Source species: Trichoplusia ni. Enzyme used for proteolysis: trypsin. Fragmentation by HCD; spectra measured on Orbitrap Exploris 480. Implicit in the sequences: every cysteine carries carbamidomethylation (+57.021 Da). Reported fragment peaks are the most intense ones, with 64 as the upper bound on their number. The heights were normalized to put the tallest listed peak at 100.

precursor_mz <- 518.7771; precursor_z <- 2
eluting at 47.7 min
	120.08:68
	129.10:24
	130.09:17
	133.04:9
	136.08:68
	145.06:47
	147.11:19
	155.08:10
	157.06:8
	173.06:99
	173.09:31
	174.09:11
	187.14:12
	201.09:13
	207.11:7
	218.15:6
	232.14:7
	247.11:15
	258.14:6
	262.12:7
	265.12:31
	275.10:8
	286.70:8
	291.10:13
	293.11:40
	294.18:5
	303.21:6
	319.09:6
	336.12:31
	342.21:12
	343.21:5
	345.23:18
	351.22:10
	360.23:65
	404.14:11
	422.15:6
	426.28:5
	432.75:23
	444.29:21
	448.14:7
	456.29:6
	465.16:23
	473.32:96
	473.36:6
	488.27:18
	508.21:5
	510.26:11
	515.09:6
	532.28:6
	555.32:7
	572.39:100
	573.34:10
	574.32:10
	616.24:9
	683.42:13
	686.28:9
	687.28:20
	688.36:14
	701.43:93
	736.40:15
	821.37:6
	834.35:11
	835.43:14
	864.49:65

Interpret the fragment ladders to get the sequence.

The precursor ion (m/z 518.7771, charge 2+) has a neutral mass of 1035.540 Da.

y ladder, starting at 19.018 for water plus a proton, read from the C-terminus:
y1 147.11: +128.09 = K
y2 303.21: +156.10 = R
y3 360.23: +57.02 = G
y4 473.32: +113.09 = L/I
y5 572.39: +99.07 = V
y6 701.43: +129.04 = E
y7 864.49: +163.06 = Y
Taking the last y ion from MH+ leaves 172.06 = a gap, perhaps D + G

b ions: N-terminus first, starting mass one proton (1.007):
b 173.06: +172.05 = a gap, perhaps D + G
b 336.12: +163.06 = Y
b 465.16: +129.04 = E

The steps fix <172.05>YEVLGRK, where a mass stands for residues that they leave open. Leu and Ile weigh the same, so both are written L.

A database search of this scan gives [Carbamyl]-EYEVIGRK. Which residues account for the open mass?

[Carbamyl]-E weighs 172.048, for the gap of 172.05.
The whole peptide comes to 1035.535 Da, against 1035.540 measured.

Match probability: 0.90
Interpreted peaks: y1-H2O = 129.10; y1-NH3 = 130.09; Y immonium = 136.08; a1 = 145.06; y1 = 147.11; b1 = 173.06; internal YE-CO = 265.12; internal YE-H2O = 275.10; y5^2 = 286.70; internal YE = 293.11; y2 = 303.21; b2 = 336.12; y6-H2O^2 = 342.21; y3-NH3 = 343.21; y6^2 = 351.22; y3 = 360.23; internal VIGR = 426.28; y7^2 = 432.75; y4-NH3 = 456.29; b3 = 465.16; y4 = 473.32; parent-NH3^2 = 510.26; y5 = 572.39; y6-H2O = 683.42; y6 = 701.43; y7 = 864.49